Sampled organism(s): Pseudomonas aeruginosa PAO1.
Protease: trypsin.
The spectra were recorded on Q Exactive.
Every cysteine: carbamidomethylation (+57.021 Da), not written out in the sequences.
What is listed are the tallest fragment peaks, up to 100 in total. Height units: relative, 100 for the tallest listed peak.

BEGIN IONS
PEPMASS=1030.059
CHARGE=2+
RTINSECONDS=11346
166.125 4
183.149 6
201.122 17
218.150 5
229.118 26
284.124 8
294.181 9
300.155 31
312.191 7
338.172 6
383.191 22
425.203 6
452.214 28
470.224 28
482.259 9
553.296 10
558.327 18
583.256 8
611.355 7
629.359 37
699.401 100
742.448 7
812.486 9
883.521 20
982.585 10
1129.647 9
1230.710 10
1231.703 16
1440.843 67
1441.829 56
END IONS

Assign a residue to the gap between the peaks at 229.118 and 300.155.
The gap is 71.037, which matches alanine (A), residue mass 71.037.

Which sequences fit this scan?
{"DLASTMPITFVAIPADVVAK": 0.99}

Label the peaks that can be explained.
201.122 a2, 218.150 y2, 229.118 b2, 284.124 internal-PAD, 294.181 internal-PIT-H2O, 300.155 b3, 312.191 internal-PIT, 383.191 internal-PADV, 470.224 b5-H2O, 482.259 internal-PADVV, 553.296 internal-PADVVA, 558.327 internal-PITFV, 699.401 y7, 812.486 y8, 883.521 y9, 982.585 y10, 1230.710 y12, 1231.703 y12 13C, 1440.843 y14

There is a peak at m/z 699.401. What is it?
m/z 699.401 is y7: the last 7 residues (PADVVAK), charge 1+.

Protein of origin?
C4-dicarboxylate ABC transporter (PA5545, Q9HT29), residues 204 to 223.

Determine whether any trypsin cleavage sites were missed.
No, none.

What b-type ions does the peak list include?
b2 and b3.